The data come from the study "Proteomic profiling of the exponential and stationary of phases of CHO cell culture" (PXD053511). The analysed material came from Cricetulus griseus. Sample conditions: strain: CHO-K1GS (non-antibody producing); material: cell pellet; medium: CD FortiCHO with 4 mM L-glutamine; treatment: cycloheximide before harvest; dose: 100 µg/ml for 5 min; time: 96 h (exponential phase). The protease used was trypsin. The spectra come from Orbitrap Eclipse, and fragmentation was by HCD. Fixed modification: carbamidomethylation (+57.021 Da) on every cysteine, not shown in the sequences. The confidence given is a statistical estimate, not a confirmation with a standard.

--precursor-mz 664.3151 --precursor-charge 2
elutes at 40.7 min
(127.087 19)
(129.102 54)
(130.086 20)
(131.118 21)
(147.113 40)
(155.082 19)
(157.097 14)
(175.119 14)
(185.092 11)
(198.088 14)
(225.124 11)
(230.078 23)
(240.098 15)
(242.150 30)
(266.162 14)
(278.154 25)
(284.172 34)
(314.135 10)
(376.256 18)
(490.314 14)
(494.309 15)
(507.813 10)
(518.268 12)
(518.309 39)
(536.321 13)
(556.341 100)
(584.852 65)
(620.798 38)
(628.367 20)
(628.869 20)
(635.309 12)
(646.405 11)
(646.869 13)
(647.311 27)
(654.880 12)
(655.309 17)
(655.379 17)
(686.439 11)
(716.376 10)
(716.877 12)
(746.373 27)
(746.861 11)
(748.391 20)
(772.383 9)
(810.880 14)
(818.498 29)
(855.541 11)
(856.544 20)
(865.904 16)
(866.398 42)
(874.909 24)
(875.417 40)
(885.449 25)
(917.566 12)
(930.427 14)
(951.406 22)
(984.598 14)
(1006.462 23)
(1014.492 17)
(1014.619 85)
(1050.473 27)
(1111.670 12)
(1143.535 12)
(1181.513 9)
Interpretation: SPEEHLEEVMK
Assignment confidence: 99%
PTMs: none
Chemical formula: C56H90N14O21S
Theoretical neutral mass: 1326.6126 Da
Precursor error: +2.3 ppm
Explained intensity: 26%
Cleavages seen: 9 of 10
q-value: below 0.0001
Neutral mass: 1326.616 Da
Residues the ladder does not order: none
Fragment ions:
mz,ion
129.102,y1-H2O
130.086,y1-NH3
147.113,y1
157.097,a2
185.092,b2
278.154,y2
314.135,b3
620.798,y10++
635.309,y5
655.309,parent-H2O++
748.391,y6
885.449,y7
951.406,b8
1014.492,y8
1050.473,b9
1143.535,y9
1181.513,b10
Further peaks fit a co-eluting peptide: LQQELEDKMEVEQQSR, 3+, precursor 663.99. Ions: y1 175.119, b2 242.150, y4 518.268, y5 647.311, y7 875.417, y8 1006.462